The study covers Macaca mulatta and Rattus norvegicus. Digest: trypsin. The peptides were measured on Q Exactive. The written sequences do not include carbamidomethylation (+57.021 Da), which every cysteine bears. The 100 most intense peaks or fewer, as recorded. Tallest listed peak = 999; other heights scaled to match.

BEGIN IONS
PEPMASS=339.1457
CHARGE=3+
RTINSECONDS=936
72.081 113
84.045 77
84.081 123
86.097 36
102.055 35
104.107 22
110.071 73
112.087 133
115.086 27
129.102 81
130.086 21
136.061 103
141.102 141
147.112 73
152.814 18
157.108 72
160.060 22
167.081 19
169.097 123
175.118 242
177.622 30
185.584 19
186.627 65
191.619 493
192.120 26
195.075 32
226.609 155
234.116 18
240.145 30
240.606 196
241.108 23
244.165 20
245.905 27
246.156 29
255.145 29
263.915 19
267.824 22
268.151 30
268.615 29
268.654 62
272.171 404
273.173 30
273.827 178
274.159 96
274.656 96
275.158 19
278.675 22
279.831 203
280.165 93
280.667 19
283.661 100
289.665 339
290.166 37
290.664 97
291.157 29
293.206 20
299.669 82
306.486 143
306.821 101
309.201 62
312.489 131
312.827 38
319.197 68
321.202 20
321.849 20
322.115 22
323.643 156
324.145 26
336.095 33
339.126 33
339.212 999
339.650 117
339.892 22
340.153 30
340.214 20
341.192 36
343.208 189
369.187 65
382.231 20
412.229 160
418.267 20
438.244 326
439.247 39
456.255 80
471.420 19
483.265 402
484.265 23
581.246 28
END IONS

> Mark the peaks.
112.087 is immonium R-NH3, 157.108 is b2²⁺, 175.118 is y1, 191.619 is b3-H3PO4²⁺, 192.120 is b3-H3PO4²⁺ M+1, 240.145 is b4-H3PO4²⁺, 240.606 is b3²⁺, 241.108 is b3²⁺ M+1, 255.145 is y2-NH3, 268.615 is y4²⁺, 272.171 is y2, 273.173 is y2 M+1, 306.486 is prec-H3PO4³⁺, 306.821 is prec-H3PO4³⁺ M+1, 323.643 is b5-H3PO4²⁺, 324.145 is b5-H3PO4²⁺ M+1, 341.192 is y3-H3PO4, 382.231 is b3-H3PO4, 438.244 is y4-H3PO4, 439.247 is y4-H3PO4 M+1

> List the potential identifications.
RRS[Phospho]PS[Phospho]PR
Posterior probability: 0.98

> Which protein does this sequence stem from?
Thyroid hormone receptor-associated protein 3 (Thrap3, Q5M7V8, Rattus norvegicus), residues 132 to 138 (other genes whose proteins hold it: 8).

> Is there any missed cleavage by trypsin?
After R1 and R2; 2 in total.